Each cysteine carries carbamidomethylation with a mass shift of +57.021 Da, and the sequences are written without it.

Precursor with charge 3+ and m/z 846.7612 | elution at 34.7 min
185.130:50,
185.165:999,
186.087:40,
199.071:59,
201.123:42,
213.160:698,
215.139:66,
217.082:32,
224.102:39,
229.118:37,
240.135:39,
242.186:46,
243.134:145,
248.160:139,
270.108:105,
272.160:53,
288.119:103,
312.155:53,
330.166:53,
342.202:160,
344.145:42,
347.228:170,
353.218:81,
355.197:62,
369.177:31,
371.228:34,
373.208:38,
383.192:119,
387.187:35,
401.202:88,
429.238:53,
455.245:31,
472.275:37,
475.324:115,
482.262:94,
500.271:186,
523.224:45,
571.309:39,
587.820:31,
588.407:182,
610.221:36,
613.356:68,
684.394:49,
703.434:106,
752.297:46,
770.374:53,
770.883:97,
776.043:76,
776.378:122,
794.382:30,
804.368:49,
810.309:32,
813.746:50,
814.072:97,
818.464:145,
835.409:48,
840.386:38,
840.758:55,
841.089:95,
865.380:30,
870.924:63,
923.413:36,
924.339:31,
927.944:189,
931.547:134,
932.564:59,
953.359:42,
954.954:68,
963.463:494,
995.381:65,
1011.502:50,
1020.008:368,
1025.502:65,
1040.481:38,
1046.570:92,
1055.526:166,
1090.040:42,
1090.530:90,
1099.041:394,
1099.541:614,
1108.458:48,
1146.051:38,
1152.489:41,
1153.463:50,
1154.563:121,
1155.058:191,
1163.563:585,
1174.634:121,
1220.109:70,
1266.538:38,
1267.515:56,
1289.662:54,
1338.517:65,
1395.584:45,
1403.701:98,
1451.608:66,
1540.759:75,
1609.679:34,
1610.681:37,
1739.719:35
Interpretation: VLESAIANAEHNDGADIDDLKVTK, very high, 99%
Theoretical neutral mass: 2537.2609 Da
Explained intensity: 83%
Bond coverage: 21 of 23
Fragment assignments: {"185.130": "AI internal", "185.165": "a2", "186.087": "AN internal", "199.071": "ES-H2O internal", "201.123": "VT internal", "213.160": "b2", "215.139": "LE-CO internal", "217.082": "ES internal", "229.118": "DI internal", "242.186": "LK internal", "243.134": "LE internal", "248.160": "y2", "270.108": "ESA-H2O internal", "272.160": "SAI internal", "288.119": "ESA internal", "312.155": "LES-H2O internal", "330.166": "LES internal", "342.202": "b3", "344.145": "DID internal", "347.228": "y3", "401.202": "LESA internal", "429.238": "b4", "472.275": "a5", "475.324": "y4", "482.262": "b5-H2O", "500.271": "b5", "587.820": "y11(2+)", "588.407": "y5", "613.356": "b6", "684.394": "b7", "703.434": "y6", "770.883": "y14(2+)", "776.043": "y22(3+)", "776.378": "y22(3+) M+1", "804.368": "b16(2+)", "818.464": "y7", "835.409": "y15(2+)", "840.758": "precursor-H2O(3+)", "841.089": "precursor-NH3(3+)", "870.924": "y16(2+)", "927.944": "y17(2+)", "931.547": "y8", "954.954": "y18-NH3(2+)", "963.463": "y18(2+)", "1011.502": "y19-NH3(2+)", "1020.008": "y19(2+)", "1046.570": "y9", "1055.526": "y20(2+)", "1090.040": "y21-H2O(2+)", "1090.530": "y21-NH3(2+)", "1099.041": "y21(2+)", "1099.541": "y21(2+) M+1", "1146.051": "b22(2+)", "1154.563": "y22-H2O(2+)", "1155.058": "y22-NH3(2+)", "1163.563": "y22(2+)", "1174.634": "y11", "1220.109": "y23(2+)", "1289.662": "y12", "1403.701": "y13", "1540.759": "y14"}

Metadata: Sample conditions: method: data-dependent acquisition. The proteins had been digested by trypsin. Fragmentation type: HCD.